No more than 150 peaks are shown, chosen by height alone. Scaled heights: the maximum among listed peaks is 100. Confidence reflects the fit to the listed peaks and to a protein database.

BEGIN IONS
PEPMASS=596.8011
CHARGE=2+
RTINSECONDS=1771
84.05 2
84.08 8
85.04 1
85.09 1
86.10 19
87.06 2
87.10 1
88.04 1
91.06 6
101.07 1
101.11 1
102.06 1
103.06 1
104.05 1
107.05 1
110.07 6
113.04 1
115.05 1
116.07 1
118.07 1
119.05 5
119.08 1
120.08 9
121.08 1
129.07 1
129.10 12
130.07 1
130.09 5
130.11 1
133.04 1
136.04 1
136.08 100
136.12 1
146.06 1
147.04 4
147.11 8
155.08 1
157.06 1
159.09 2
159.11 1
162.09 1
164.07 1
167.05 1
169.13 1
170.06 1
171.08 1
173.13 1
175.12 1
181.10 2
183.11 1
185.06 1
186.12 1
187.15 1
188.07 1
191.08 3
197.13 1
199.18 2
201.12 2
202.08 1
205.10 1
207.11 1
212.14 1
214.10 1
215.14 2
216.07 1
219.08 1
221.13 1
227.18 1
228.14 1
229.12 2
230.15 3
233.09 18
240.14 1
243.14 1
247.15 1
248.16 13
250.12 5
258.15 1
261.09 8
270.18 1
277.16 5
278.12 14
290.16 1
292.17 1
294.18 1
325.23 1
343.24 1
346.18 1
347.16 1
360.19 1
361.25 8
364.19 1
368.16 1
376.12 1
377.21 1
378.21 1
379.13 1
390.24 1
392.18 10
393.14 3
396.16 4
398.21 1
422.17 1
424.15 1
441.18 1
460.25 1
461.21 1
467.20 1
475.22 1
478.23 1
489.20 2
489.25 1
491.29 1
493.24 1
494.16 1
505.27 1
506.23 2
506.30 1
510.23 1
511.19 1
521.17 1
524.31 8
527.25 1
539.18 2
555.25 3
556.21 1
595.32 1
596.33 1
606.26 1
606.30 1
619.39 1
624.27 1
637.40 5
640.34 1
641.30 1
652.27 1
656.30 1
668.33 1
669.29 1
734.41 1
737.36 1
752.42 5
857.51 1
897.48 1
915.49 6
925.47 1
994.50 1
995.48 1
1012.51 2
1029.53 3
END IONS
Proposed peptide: YNYDIYLTK (90%)
Modifications: none
Intensity explained: 72%
Neutral mass: 1191.588 Da
Stretches of unproven order: none
Assignments: 136.08 [imm(Y)], 86.10 [imm(L/I)], 278.12 [b(2)], 248.16 [y(2)], 129.10 [y(1)-H2O], 392.18 [internal YDI], 84.08 [imm(K-NH3)], 147.11 [y(1)], 361.25 [y(3)], 261.09 [b(2)-NH3], 524.31 [y(4)], 915.49 [y(7)], 637.40 [y(5)], 250.12 [a(2)], 277.16 [internal IY], 752.42 [y(6)], 130.09 [y(1)-NH3], 230.15 [y(2)-H2O], 393.14 [internal NYD], 1029.53 [y(8)], 555.25 [internal YDIY], 539.18 [b(4)-NH3], 229.12 [internal DI], 215.14 [internal LT], 87.06 [imm(N)], 506.23 [internal NYDI], 1012.51 [y(8)-NH3], 201.12 [internal DI-CO], 378.21 [internal YLT], 343.24 [y(3)-H2O], 669.29 [b(5)], 187.15 [internal LT-CO], 88.04 [imm(D)], 424.15 [b(3)-NH3], 652.27 [b(5)-NH3], 556.21 [b(4)], 390.24 [internal IYL], 505.27 [internal DIYL], 506.30 [y(4)-H2O], 87.10 [imm(L/I) iso1], 360.19 [internal YLT-H2O], 101.11 [imm(K)], 130.11 [y(1)-H2O iso1], 197.13 [internal LT-H2O], 641.30 [a(5)], 619.39 [y(5)-H2O], 734.41 [y(6)-H2O], 441.18 [b(3)], 897.48 [y(7)-H2O], 491.29 [internal IYLT], 85.09 [imm(K-NH3) iso1]

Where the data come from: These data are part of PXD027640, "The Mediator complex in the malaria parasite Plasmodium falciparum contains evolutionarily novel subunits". The sample was prepared from Plasmodium falciparum 3D7. Sample conditions: strain: 3D7; genotype: PfMed31 HA-tagged; treatment: bait: PfMed31-HA. Digested with trypsin. Acquisition was done on Q Exactive.